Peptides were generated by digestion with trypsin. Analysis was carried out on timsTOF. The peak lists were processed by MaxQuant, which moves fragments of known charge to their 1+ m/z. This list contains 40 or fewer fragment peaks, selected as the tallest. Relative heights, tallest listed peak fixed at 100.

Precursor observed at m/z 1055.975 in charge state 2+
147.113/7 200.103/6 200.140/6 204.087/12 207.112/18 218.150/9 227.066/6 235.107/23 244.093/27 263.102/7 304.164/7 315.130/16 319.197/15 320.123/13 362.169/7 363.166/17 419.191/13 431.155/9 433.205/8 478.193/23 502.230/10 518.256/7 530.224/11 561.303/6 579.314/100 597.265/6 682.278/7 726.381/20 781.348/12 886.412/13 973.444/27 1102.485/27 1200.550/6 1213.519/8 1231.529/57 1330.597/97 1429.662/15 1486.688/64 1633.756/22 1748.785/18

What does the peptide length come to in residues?
Residues: 18.

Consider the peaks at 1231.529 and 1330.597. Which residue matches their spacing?
Peak-to-peak difference 99.068; matches valine (V), residue mass 99.068.

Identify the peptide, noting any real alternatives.
- YAQDFGVVEESC(cam)FPYTAK: 0.99

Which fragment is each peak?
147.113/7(y1) 200.103/6(AQ internal) 200.140/6(y2-H2O) 204.087/12(unknown) 207.112/18(a2) 218.150/9(y2) 227.066/6(unknown) 235.107/23(b2) 244.093/27(QD internal) 263.102/7(DF internal) 304.164/7(FGV internal) 315.130/16(AQD internal) 319.197/15(y3) 320.123/13(DFG internal) 362.169/7(PYT internal) 363.166/17(b3) 419.191/13(DFGV internal) 431.155/9(unknown) 433.205/8(PYTA internal) 478.193/23(b4) 502.230/10(unknown) 518.256/7(unknown) 530.224/11(unknown) 561.303/6(y5-H2O) 579.314/100(y5) 597.265/6(unknown) 682.278/7(b6) 726.381/20(y6) 781.348/12(b7) 886.412/13(y7) 973.444/27(y8) 1102.485/27(y9) 1200.550/6(unknown) 1213.519/8(y10-H2O) 1231.529/57(y10) 1330.597/97(y11) 1429.662/15(y12) 1486.688/64(y13) 1633.756/22(y14) 1748.785/18(y15)

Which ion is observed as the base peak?
Assignment for m/z 579.314: y5, i.e. the last 5 residues (PYTAK), charge 1+.

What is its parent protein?
Dipeptidyl peptidase 1 (Ctsc, P97821), residues 309 to 326.

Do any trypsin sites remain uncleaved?
None.

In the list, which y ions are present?
y1, y2, y3, y5, y6, y7, y8, y9, y10, y11, y12, y13, y14 and y15.